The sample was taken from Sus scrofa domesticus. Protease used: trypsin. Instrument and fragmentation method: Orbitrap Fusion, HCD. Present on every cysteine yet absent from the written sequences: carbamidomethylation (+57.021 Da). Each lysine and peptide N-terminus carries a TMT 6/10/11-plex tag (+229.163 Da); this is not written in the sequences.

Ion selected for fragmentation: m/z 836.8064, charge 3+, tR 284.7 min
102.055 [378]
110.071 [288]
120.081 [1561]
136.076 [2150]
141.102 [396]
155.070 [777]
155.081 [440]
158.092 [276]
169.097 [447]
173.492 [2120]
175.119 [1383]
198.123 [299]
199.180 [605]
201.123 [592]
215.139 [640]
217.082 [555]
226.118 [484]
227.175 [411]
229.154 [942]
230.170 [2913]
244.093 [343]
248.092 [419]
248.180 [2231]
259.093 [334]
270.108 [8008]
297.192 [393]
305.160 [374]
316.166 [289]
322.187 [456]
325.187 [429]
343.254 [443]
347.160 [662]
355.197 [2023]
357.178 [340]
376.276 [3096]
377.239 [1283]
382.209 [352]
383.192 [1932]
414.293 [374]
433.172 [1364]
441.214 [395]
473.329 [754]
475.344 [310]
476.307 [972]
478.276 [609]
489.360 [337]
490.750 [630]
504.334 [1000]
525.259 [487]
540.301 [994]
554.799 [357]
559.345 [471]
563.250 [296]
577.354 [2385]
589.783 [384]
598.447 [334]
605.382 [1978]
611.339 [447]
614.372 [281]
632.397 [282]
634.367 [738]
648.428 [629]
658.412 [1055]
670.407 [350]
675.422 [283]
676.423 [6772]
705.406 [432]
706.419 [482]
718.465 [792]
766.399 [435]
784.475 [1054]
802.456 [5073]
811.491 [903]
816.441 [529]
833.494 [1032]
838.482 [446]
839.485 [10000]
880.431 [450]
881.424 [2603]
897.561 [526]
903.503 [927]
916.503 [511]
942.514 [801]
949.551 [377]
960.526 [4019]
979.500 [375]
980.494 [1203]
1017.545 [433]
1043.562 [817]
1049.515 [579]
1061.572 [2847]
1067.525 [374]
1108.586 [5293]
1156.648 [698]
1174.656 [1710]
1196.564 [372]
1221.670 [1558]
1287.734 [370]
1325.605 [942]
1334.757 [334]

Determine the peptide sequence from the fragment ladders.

The precursor appears at m/z 836.8064 with charge 3+; its neutral mass is 2507.397 Da.

The y series is read from the C-terminus and starts from water plus a proton (19.018):
y1 175.119: +156.101 = R
y2 322.187: +147.068 = F
y 478.276: +156.089 = a gap that could be R, or G + V
y 634.367: +156.091 = a gap that could be R, or G + V
y 705.406: +71.039 = A
y 802.456: +97.050 = P
y 903.503: +101.047 = T
y 960.526: +57.023 = G
y 1061.572: +101.046 = T
y 1174.656: +113.084 = L/I
y 1287.734: +113.078 = L/I
Going from the last y ion to the whole peptide (MH+): 1220.67 = a gap, left open

b-ion series, N-terminus onward, starting at 1.007 (a proton):
b1 377.239: +376.232 = F with the terminal +229.16
b2 476.307: +99.068 = V
b3 577.354: +101.047 = T
b4 676.423: +99.069 = V
b5 839.485: +163.062 = Y
b 1108.586: +269.101 = a gap, left open
b 1221.670: +113.084 = L/I
b 1334.757: +113.087 = L/I

That gives FVTVY[gap 269.101]LLLTGTPA[gap 156.091][gap 156.089]FR; these steps do not settle the rest. L = Leu or Ile.

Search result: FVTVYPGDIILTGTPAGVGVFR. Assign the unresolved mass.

269.101 Da is PGD, whose residues add up to 269.101.
156.091 Da is GV, whose residues add up to 156.090.
156.089 Da is GV, whose residues add up to 156.090.
Calculated mass 2507.399 Da; observed 2507.397 Da.

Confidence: confident
Fragment ions:
m/z 120.08: imm. F
m/z 136.08: imm. Y
m/z 141.10: internal-PA-CO
m/z 155.08: internal-PG
m/z 158.09: y1-NH3
m/z 169.10: internal-PA
m/z 175.12: y1
m/z 199.18: internal-II-CO
m/z 201.12: internal-VT
m/z 215.14: internal-LT
m/z 226.12: internal-PAG
m/z 227.18: internal-II
m/z 230.17: whole tag
m/z 270.11: internal-PGD
m/z 305.16: y2-NH3
m/z 322.19: y2
m/z 325.19: internal-PAGV
m/z 357.18: internal-TGTP
m/z 377.24: b1
m/z 382.21: internal-PAGVG
m/z 383.19: internal-PGDI
m/z 433.17: internal-YPGD
m/z 476.31: b2
m/z 478.28: y4
m/z 559.35: b3-H2O
m/z 577.35: b3
m/z 634.37: y6
m/z 648.43: a4
m/z 658.41: b4-H2O
m/z 676.42: b4
m/z 705.41: y7
m/z 802.46: y8
m/z 811.49: a5
m/z 839.49: b5
m/z 903.50: y9
m/z 942.51: y10-H2O
m/z 960.53: y10
m/z 1043.56: y11-H2O
m/z 1061.57: y11
m/z 1108.59: b8
m/z 1156.65: y12-H2O
m/z 1174.66: y12
m/z 1221.67: b9
m/z 1287.73: y13
m/z 1334.76: b10